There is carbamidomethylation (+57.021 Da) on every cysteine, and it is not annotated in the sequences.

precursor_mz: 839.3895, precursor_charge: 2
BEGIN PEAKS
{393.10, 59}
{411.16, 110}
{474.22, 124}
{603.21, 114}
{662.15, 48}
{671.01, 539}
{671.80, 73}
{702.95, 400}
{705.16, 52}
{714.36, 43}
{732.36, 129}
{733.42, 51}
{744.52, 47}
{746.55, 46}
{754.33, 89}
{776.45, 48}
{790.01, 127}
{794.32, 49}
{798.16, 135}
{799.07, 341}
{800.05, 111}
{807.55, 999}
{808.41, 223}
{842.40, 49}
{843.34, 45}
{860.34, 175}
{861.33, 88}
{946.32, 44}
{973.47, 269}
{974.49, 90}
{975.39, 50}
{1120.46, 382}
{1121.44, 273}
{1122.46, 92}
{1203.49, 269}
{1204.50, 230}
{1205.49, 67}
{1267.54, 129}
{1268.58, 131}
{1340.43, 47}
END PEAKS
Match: CLHM[+15.9949]FLQEEAIDR
Confidence in the match: 0.99
Mods: oxidation on M4 | Elemental formula: C71H112N20O23S2 | Calculated monoisotopic mass: 1676.7651 Da | Share of listed intensity explained: 45% | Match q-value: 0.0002 | Protein: Sorting nexin-12 (SNX12, Q9UMY4)
Assignments: 474.22 (y4), 603.21 (y5 +E), 732.36 (y6 +E), 860.34 (y7 +Q), 973.47 (y8 +L), 1120.46 (y9 +F), 1267.54 (y10 +M[+15.9949]), 702.95 (y11^2 +H), 411.16 (b3 +CLH), 705.16 (b5 +M[+15.9949]F), 946.32 (b7 +LQ), 1204.50 (b9 +EE), 714.36 (y6-H2O), 842.40 (y7-H2O), 393.10 (b3-H2O), 733.42 (y6 isotope), 861.33 (y7 isotope), 974.49 (y8 isotope), 1121.44 (y9 isotope), 1205.49 (b9 isotope)

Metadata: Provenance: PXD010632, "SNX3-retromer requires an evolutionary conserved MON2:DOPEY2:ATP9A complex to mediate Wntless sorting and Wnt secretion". The sample material stems from Homo sapiens. The sample: strain: RPE-1; material: cell lysate; extract: GFP nanotrap immunoprecipitation; silac channels: GFP (light), GFP-SNX3 (medium), GFP-SNX12 (heavy). The digest was prepared with trypsin. MS instrument: LTQ Orbitrap Velos | fragmentation: CID. Fragment tolerance: 0.5 m/z.